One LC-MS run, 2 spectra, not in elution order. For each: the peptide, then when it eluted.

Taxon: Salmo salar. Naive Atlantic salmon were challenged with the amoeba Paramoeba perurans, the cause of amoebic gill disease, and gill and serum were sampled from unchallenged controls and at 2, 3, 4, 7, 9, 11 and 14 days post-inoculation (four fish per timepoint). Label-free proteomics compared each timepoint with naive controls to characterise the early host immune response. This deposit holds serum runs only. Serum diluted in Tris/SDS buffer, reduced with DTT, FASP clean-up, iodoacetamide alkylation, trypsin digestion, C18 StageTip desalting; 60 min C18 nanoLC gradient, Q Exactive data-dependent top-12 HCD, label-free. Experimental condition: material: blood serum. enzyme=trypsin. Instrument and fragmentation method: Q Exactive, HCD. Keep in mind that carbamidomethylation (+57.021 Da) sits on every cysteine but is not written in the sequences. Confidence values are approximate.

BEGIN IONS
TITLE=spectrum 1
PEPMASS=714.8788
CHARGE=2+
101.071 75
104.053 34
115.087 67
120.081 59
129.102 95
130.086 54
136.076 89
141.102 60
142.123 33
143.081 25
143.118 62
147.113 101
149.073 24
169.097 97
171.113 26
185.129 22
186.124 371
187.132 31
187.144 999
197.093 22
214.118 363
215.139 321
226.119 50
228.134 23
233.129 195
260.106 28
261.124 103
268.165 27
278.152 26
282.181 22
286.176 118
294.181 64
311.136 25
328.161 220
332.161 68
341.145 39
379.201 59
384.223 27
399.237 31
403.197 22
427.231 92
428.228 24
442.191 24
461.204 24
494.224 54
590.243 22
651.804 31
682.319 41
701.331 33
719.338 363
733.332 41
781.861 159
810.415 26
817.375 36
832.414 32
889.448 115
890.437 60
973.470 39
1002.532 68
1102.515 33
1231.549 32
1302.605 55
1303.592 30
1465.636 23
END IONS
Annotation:
147.113,y1 +K
278.152,y2 +M
379.201,y3 +T
494.224,y4 +N(deam)
719.338,y6 +PQ
832.414,y7 +I
889.448,y8 +G
1002.532,y9 +I
214.118,b2 +NV
328.161,b3 +N
427.231,b4 +V
129.102,y1-H2O
130.086,y1-NH3
261.124,y2-NH3
701.331,y6-H2O
197.093,b2-NH3
311.136,b3-NH3
186.124,a2
399.237,a4
268.165,GIP internal
341.145,PQN(deam) internal
384.223,NVIG internal
442.191,PQN(deam)T internal
101.071,immonium Q
104.053,immonium M
Peptide call: NVNVIGIPQN(deam)TMK
Estimated confidence: probable, 95%
Runners-up: NVNVIGIPQ(deam)NTMK, unlikely, 5%
Localization is not certain.
tR = 34.3 min

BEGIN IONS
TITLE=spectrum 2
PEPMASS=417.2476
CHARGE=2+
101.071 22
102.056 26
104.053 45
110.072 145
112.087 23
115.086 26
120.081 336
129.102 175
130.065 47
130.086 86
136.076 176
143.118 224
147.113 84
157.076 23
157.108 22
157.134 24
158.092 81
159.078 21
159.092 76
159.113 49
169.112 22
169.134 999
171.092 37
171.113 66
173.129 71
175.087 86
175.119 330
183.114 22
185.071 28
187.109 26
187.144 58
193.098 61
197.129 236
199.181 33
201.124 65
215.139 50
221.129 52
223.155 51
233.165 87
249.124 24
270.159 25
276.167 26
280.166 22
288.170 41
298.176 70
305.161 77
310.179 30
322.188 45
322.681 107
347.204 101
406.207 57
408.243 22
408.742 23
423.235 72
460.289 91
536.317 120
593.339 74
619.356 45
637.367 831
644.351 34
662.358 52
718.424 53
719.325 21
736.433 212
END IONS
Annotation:
175.119,y1 +R
322.188,y2 +F
423.235,y3 +T
536.317,y4 +L
637.367,y5 +T
736.433,y6 +V
197.129,b2 +PV
298.176,b3 +T
157.108,y1-H2O
158.092,y1-NH3
305.161,y2-NH3
406.207,y3-NH3
619.356,y5-H2O
310.179,y5-H2O++
718.424,y6-H2O
280.166,b3-H2O
169.134,a2
408.243,precursor-H2O++
173.129,VT-CO internal
183.114,VT-H2O internal
187.144,TL-CO internal
201.124,VT internal
215.139,TL internal
221.129,TF-CO internal
249.124,TF internal
112.087,immonium R-NH3
120.081,immonium F
408.742,precursor-H2O++ isotope
Peptide call: PVTLTFR
Estimated confidence: confident, 99%
Runners-up: none close
tR = 29.5 min